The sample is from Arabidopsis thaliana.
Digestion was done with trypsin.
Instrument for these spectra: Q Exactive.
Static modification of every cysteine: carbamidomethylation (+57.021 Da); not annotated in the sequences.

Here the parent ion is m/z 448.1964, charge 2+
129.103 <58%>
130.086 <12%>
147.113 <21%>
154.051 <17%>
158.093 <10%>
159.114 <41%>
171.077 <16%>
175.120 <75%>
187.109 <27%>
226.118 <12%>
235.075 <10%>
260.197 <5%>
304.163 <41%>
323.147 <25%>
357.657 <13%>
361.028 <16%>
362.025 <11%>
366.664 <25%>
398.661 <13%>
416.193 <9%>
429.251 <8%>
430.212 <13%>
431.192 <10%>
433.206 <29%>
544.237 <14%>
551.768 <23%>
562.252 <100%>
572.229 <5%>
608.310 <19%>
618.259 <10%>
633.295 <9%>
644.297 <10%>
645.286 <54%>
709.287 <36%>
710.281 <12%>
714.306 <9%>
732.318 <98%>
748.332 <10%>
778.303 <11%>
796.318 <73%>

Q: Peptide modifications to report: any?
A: Affirmative: oxidation on M3.

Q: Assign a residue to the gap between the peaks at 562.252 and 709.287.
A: Gap of 147.035 observed, consistent with residue mass 147.035 for methionine (M) with oxidation.

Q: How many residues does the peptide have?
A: Residue count: 7.

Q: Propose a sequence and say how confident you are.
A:
- VSM(+15.99)EEER (99%)

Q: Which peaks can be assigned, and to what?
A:
| m/z | ion |
|---|---|
| 562.252 | y4+ |
| 732.318 | y6-CH4SO+ |
| 175.120 | y1+ |
| 796.318 | y6+ |
| 645.286 | y5-CH4SO+ |
| 304.163 | y2+ |
| 159.114 | a2+ |
| 709.287 | y5+ |
| 433.206 | y3+ |
| 187.109 | b2+ |
| 366.664 | y6-CH4SO++ |
| 544.237 | y4-H2O+ |
| 398.661 | y6++ |
| 778.303 | y6-H2O+ |
| 158.093 | y1-NH3+ |
| 235.075 | internal SM(+15.99) |

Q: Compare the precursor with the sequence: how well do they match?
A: The m/z calculates to 448.1949, so the error is +3.3 ppm.